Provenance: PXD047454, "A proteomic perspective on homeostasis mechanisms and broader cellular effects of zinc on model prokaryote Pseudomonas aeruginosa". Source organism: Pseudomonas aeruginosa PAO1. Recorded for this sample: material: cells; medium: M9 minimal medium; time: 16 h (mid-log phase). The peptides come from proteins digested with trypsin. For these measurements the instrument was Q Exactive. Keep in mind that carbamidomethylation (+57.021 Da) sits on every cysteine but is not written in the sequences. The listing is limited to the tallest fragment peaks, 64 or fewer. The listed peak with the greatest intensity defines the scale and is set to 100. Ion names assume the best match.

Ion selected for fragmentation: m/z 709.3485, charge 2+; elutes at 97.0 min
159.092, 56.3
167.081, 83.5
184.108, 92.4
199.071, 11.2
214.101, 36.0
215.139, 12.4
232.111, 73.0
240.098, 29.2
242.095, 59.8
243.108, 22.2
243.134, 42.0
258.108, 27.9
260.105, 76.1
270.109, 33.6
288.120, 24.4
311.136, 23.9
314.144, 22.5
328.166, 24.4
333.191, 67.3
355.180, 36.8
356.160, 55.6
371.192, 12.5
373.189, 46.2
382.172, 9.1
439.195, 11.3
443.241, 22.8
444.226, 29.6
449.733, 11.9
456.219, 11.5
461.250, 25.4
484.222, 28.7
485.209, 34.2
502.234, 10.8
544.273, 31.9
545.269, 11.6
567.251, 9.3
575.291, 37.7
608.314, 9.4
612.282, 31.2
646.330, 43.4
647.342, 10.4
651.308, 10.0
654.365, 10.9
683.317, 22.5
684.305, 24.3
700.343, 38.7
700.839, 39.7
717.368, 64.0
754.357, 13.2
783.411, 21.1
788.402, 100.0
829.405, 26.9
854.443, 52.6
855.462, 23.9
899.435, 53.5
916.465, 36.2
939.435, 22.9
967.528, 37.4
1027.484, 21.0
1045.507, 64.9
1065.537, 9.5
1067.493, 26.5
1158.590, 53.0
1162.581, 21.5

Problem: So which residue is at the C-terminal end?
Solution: Lysine, i.e. K.

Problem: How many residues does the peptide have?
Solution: It has 12 residues.

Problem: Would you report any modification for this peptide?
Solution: No, none to report.

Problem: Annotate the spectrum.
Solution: 333.191 -> y2 +WK, 461.250 -> y3 +Q, 575.291 -> y4 +N, 646.330 -> y5 +A, 717.368 -> y6 +A, 788.402 -> y7 +A, 916.465 -> y8 +Q, 1045.507 -> y9 +E, 1158.590 -> y10 +L, 260.105 -> b2 +QM, 373.189 -> b3 +L, 502.234 -> b4 +E, 443.241 -> y3-H2O, 444.226 -> y3-NH3, 899.435 -> y8-NH3, 1027.484 -> y9-H2O, 242.095 -> b2-H2O, 355.180 -> b3-H2O, 356.160 -> b3-NH3, 484.222 -> b4-H2O, 485.209 -> b4-NH3, 612.282 -> b5-H2O, 683.317 -> b6-H2O, 684.305 -> b6-NH3, 754.357 -> b7-H2O, 939.435 -> b9-H2O, 1067.493 -> b10-H2O, 232.111 -> a2, 700.343 -> precursor-H2O++, 700.839 -> precursor-NH3++, 215.139 -> int. LE-CO, 240.098 -> int. EQ-H2O, 243.108 -> int. NQ, 243.134 -> int. LE, 258.108 -> int. EQ, 314.144 -> int. ANQ, 371.192 -> int. LEQ, 159.092 -> immonium W

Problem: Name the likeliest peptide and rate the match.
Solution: QMLEQAAANQWK, 99%

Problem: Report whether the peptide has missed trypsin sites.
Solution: Zero.

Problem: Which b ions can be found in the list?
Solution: b2, b3 and b4.

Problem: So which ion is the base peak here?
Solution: The ion y7 gives the peak at m/z 788.402; it corresponds to the last 7 residues (AAANQWK), charge 1+.

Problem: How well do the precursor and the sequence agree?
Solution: The calculated m/z equals 709.3483; accordingly, the error equals +0.3 ppm.